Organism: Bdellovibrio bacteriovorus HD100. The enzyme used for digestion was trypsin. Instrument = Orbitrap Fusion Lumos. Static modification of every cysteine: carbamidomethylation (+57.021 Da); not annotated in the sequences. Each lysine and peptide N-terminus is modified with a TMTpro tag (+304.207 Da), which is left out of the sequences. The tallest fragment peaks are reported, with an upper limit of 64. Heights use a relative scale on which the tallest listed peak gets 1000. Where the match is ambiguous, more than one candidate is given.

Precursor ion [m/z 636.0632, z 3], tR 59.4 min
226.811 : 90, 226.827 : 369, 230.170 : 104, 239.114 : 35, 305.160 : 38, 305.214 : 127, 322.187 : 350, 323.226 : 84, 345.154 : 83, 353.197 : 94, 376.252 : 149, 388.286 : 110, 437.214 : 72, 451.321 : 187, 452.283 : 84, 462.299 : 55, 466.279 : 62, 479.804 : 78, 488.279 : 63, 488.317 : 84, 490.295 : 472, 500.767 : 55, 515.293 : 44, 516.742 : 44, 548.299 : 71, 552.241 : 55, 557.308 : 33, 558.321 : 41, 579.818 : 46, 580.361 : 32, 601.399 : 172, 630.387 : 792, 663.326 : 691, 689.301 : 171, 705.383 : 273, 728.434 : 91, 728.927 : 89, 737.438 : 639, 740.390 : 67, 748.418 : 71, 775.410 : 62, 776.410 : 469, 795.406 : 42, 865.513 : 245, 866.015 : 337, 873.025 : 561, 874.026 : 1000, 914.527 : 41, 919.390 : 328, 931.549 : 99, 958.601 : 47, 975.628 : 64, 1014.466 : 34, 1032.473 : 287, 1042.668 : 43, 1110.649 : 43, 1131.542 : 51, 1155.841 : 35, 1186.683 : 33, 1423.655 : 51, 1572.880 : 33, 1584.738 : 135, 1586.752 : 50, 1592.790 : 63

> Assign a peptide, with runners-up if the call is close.
REDLIPSALRK, 95%

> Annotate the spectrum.
630.387 precursor-NH3+++; 705.383 b3; 451.321 y1; 601.399 y8++; 305.214 intact tag; 931.549 b5; 353.197 b3++; 728.434 b10++; 488.317 y6++; 479.804 y6-NH3++; 975.628 y6; 466.279 b5++; 958.601 y6-NH3; 914.527 b5-NH3; 558.321 b7++; 1186.683 b8
Likely interfering peptide: GGEDLVLTEHDDFR, charge 3, m/z 636.32; its peaks: 322.187 y2; 437.214 y3; 548.299 b3; 552.241 y4; 663.326 b4; 689.301 y5; 776.410 b5; 919.390 y7; 1032.473 y8; 1131.542 y9